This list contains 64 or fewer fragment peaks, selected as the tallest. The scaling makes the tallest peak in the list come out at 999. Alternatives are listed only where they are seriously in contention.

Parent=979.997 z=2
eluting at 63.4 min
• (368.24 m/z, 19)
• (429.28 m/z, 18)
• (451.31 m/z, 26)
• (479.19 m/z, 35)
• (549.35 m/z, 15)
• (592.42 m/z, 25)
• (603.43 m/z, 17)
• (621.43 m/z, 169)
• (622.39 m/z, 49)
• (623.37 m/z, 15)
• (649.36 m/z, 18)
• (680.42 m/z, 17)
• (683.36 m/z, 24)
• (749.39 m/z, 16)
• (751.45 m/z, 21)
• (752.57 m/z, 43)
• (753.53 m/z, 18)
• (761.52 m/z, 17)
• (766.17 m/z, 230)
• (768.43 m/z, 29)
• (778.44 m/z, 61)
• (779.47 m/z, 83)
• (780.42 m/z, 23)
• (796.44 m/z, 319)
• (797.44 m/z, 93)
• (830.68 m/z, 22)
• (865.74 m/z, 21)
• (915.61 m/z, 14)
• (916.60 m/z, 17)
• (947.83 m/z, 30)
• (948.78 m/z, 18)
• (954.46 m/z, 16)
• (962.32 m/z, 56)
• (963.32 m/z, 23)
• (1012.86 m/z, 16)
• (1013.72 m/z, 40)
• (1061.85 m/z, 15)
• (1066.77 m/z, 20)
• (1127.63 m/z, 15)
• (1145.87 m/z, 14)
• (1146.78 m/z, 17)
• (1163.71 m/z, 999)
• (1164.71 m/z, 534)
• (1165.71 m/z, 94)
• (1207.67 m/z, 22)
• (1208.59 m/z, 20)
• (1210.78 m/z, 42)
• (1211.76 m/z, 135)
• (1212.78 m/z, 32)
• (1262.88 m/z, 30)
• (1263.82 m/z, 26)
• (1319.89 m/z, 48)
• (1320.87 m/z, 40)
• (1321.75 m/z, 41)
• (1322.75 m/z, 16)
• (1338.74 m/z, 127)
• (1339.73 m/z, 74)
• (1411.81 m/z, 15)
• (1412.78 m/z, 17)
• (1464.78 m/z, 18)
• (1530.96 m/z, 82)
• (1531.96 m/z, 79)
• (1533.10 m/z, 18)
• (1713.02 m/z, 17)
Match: IGEEPNGVPSNLMPYITK
ID confidence: firm
Next best: nothing close
Modifications: none
Theoretical neutral mass: 1957.9819 Da
Intensity explained: 75%
Bond coverage: 8 of 17
From protein: UDP-glucose 4-epimerase (galE, Q183E8)
Organism: Clostridioides difficile
Order not fixed by the main ion series: I1-E3, P5-N6, P9-N11, P14-K18
Identified fragments: y5 at 621.43, y6 at 752.57, y6 13C at 753.53, y14^2+ at 766.17, a8 at 768.43, b8-H2O at 778.44, b8-NH3 at 779.47, b8-NH3 13C at 780.42, b8 at 796.44, b8 13C at 797.44, y15^2+ at 830.68, y7 at 865.74, y10 at 1163.71, y10 13C at 1164.71, b12 at 1207.67, b12 13C at 1208.59, y11 at 1262.88, y11 13C at 1263.82, y12 at 1319.89, b13-NH3 at 1321.75, b13-NH3 13C at 1322.75, b13 at 1338.74, b13 13C at 1339.73, y14 at 1530.96, y14 13C at 1531.96

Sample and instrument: The sample comes from Clostridioides difficile 630. The sample: strain: 630Δerm; material: cells; extract: cytosolic protein fraction; medium: brain heart infusion (BHI) complex medium; time: late exponential phase; internal standard: 15N-labelled cells grown on 15N-CDCM. The peptides come from proteins digested with trypsin. Acquisition: CID on LTQ Orbitrap Velos. Fragment masses are of low resolution, good to about 0.5 m/z.